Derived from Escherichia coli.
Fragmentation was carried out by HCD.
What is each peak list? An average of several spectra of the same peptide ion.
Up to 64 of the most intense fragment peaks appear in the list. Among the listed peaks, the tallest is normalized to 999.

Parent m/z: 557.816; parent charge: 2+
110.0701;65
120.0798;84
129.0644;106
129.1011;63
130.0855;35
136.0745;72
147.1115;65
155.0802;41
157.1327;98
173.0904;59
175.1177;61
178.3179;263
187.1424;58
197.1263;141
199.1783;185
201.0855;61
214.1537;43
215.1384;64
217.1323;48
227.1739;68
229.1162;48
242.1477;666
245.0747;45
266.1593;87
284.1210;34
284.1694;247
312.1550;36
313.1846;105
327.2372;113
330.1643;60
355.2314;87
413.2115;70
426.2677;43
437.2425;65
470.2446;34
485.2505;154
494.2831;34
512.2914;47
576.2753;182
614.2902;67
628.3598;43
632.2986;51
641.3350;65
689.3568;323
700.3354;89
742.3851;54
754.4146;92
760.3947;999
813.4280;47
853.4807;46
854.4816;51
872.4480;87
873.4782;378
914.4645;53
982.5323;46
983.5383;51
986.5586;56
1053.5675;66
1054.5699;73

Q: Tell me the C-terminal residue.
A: Lysine, written K.

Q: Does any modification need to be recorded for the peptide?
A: Nope.

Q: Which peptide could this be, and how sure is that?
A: GALIALYEHK, almost certain

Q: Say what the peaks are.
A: 147.1115 y1, 284.1694 y2, 413.2115 y3, 576.2753 y4, 689.3568 y5, 760.3947 y6, 873.4782 y7, 437.2425 y7++, 986.5586 y8, 129.0644 b2, 242.1477 b3, 355.2314 b4, 426.2677 b5, 129.1011 y1-H2O, 130.0855 y1-NH3, 266.1593 y2-H2O, 742.3851 y6-H2O, 214.1537 a3, 327.2372 a4, 199.1783 internal-LI-CO, 227.1739 internal-LI, 110.0701 Imm-H, 136.0745 Imm-Y

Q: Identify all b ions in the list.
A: b2, b3, b4 and b5.

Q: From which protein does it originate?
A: Glucose-6-phosphate isomerase (pgi, P0A6T1), residues 483 to 492.

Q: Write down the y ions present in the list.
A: y1, y2, y3, y4, y5, y6, y7 and y8.